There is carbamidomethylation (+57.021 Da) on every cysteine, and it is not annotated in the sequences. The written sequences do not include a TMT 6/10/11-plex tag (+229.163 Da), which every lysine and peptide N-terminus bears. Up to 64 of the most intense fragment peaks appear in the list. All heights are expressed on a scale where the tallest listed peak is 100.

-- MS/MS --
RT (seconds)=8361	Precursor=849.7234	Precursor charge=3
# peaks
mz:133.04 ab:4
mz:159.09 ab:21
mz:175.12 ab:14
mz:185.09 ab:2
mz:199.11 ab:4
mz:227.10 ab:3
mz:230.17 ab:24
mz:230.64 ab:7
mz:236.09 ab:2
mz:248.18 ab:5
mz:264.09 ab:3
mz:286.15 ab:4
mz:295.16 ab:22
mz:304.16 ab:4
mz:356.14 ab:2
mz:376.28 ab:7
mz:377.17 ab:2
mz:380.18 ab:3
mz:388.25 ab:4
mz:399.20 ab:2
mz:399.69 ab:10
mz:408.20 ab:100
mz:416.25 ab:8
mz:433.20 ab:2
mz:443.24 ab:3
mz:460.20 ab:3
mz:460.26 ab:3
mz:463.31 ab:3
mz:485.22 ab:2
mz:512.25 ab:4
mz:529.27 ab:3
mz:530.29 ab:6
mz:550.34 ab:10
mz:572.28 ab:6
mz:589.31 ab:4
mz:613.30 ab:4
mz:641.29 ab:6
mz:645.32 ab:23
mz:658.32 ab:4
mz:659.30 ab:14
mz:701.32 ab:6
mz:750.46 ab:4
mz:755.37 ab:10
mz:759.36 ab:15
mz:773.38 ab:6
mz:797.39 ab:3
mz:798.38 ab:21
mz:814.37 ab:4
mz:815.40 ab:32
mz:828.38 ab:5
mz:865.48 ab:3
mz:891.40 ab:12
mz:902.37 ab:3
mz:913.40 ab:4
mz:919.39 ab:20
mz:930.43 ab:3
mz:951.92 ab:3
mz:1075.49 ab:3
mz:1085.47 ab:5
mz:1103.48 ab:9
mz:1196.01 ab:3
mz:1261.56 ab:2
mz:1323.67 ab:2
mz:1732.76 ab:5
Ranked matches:
1. WNDNCPSWNTIDPEERER 99%
Mass error: +1.4 ppm; Matched intensity: 81%; Bond coverage: 12 of 17; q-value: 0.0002; Order taken from the database: P6-S7, W8-I11, P13-E14
Marked peaks: 408.20 y6++; 815.40 y6; 230.17 whole tag; 645.32 b3; 295.16 y4++; 159.09 immonium W; 798.38 y6-NH3; 919.39 b5; 759.36 b4; 175.12 y1; 891.40 a5; 399.69 y6-NH3++; 1103.48 b7; 416.25 b1; 230.64 y3++; 641.29 internal PEERE; 530.29 b2; 572.28 y4-NH3; 701.32 y5-NH3; 1732.76 b12; 1085.47 b7-H2O; 286.15 y2-H2O; 304.16 y2; 589.31 y4; 512.25 internal PEER; 913.40 y7-NH3; 199.11 internal PE-CO; 388.25 a1; 133.04 immonium C(cam); 227.10 internal PE; 797.39 y6-H2O; 1075.49 a7; 460.26 y3; 951.92 y15++; 930.43 y7; 443.24 y3-NH3; 902.37 b5-NH3; 185.09 internal PS; 485.22 internal PSWN; 399.20 y6-H2O++; 356.14 internal PEE

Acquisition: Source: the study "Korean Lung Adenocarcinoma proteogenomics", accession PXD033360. The sample was taken from Homo sapiens. Recorded for this sample: material: lung tissue; clinical group: never-smoker lung adenocarcinoma without EGFR or ALK alteration; extract: tryptic peptides, high-pH reversed-phase fraction, global proteome; fraction: 1. Peptides were generated by digestion with trypsin. Peptides were fragmented with HCD and the spectra were recorded on Q Exactive.